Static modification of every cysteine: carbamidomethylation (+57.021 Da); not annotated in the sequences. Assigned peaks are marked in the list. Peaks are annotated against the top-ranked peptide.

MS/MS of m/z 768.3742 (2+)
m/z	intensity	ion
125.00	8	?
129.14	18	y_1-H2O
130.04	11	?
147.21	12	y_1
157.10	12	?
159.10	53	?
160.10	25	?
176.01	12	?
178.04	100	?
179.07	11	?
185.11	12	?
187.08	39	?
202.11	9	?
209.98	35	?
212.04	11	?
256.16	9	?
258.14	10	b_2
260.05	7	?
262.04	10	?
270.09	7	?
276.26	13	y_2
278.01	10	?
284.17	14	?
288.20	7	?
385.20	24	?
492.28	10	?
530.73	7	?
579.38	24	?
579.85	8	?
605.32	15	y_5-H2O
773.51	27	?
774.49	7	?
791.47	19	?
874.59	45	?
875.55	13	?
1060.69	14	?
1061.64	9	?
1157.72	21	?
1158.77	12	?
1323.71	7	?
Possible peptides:
1. KEPPVYAAGSMEEK: 0.60
2. something unlisted: 0.40
Neutral mass: 1534.734 Da

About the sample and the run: The protease here was trypsin. For these spectra the fragmentation method was HCD. Fragments were measured at unit resolution, so match them within 0.5 m/z.